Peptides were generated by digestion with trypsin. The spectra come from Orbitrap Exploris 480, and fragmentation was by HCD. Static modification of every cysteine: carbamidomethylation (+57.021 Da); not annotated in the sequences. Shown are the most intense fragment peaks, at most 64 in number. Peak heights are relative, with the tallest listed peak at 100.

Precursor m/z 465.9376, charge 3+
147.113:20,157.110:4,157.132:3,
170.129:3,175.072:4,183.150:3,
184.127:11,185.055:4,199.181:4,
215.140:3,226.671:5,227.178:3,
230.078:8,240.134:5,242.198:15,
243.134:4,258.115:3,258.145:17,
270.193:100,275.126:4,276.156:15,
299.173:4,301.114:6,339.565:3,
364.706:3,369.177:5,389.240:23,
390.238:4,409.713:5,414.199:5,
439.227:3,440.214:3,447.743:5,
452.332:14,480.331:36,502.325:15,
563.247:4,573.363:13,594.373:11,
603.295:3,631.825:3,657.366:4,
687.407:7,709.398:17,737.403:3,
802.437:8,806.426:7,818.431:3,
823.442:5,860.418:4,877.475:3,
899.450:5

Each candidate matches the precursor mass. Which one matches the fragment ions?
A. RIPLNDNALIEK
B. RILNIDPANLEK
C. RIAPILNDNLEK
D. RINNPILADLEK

Selected: A, RIPLNDNALIEK.

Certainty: 99%
Fragment ions:
m/z 147.113: y1 +K
m/z 276.156: y2 +E
m/z 389.240: y3 +I
m/z 502.325: y4 +L
m/z 573.363: y5 +A
m/z 687.407: y6 +N
m/z 802.437: y7 +D
m/z 270.193: b2 +RI
m/z 184.127: b3^2 +P
m/z 480.331: b4 +L
m/z 594.373: b5 +N
m/z 709.398: b6 +D
m/z 823.442: b7 +N
m/z 447.743: b8^2 +A
m/z 258.145: y2-H2O
m/z 899.450: y8-NH3
m/z 439.227: b8-NH3^2
m/z 242.198: a2
m/z 452.332: a4
m/z 199.181: internal LI-CO
m/z 215.140: internal IE-CO
m/z 227.178: internal LI
m/z 230.078: internal ND
m/z 243.134: internal IE
m/z 299.173: internal NAL
m/z 301.114: internal DNA
m/z 414.199: internal DNAL
m/z 440.214: internal PLND